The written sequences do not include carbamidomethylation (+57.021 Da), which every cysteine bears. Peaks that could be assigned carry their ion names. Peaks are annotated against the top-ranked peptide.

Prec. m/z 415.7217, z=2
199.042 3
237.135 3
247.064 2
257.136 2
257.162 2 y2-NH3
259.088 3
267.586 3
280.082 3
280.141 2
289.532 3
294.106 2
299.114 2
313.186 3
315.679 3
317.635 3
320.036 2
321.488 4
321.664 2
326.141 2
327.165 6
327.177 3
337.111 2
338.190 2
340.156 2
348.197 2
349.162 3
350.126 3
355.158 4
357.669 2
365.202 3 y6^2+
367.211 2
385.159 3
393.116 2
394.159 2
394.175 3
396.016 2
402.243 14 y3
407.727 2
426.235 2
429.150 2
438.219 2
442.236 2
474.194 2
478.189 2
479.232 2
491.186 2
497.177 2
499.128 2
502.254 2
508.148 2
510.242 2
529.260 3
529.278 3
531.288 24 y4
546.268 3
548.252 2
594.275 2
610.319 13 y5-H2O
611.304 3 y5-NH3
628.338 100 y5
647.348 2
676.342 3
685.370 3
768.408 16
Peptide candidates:
* TTPEQVR 95%
PTMs: none
Elemental formula: C34H59N11O13
Calculated mass: 829.4294 Da
Precursor mass error: -0.6 ppm
Bonds covered: 4 of 6
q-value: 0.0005
Organism: Caulobacter vibrioides
Precursor neutral mass: 829.429 Da
Order not shown by the fragments: Q5-R7

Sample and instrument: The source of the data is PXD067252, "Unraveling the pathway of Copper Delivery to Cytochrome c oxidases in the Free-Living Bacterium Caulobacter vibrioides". Organism of origin: Caulobacter vibrioides NA1000. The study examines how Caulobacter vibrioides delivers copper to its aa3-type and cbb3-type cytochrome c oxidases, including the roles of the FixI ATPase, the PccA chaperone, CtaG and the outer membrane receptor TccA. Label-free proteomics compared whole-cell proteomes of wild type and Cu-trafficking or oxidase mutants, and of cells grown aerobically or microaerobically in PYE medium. Peptides were produced with trypsin as the protease. The instrument used was timsTOF Pro.